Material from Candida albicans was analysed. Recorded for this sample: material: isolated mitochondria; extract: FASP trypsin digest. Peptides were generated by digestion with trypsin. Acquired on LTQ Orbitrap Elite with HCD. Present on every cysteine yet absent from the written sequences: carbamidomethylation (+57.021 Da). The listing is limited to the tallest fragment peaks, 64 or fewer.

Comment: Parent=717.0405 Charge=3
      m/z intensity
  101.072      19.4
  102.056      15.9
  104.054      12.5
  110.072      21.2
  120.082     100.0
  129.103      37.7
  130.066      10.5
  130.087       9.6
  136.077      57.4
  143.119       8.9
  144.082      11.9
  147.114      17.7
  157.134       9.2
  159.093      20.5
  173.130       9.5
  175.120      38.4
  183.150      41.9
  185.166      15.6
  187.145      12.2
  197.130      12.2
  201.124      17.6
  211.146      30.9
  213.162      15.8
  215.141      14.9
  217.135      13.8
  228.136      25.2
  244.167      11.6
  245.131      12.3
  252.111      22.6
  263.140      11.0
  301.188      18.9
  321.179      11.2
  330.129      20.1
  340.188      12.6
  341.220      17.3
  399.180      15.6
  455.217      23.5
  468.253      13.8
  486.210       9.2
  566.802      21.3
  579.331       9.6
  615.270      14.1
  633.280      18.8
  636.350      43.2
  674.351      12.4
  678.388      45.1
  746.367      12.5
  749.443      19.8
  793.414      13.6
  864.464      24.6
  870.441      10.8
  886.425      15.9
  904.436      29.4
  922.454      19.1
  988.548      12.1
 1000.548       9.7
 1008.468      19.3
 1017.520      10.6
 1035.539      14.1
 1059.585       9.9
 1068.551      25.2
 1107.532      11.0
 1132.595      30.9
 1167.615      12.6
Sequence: NHFSFITGLPLEDPIFSSK - very high, 99%
Calculated monoisotopic mass: 2148.0892 Da; Backbone bonds with an ion: 14 of 18; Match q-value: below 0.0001
Ion assignments: 147.114 is y(1); 321.179 is y(3); 468.253 is y(4); 678.388 is y(6); 793.414 is y(7); 922.454 is y(8); 1035.539 is y(9); 1132.595 is y(10); 566.802 is y(10)^2+; 252.111 is b(2); 399.180 is b(3); 486.210 is b(4); 633.280 is b(5); 746.367 is b(6); 904.436 is b(8); 1017.520 is b(9); 129.103 is y(1)-H2O; 130.087 is y(1)-NH3; 615.270 is b(5)-H2O; 886.425 is b(8)-H2O; 340.188 is internal PLE; 455.217 is internal PLED; 102.056 is immonium E; 110.072 is immonium H; 120.082 is immonium F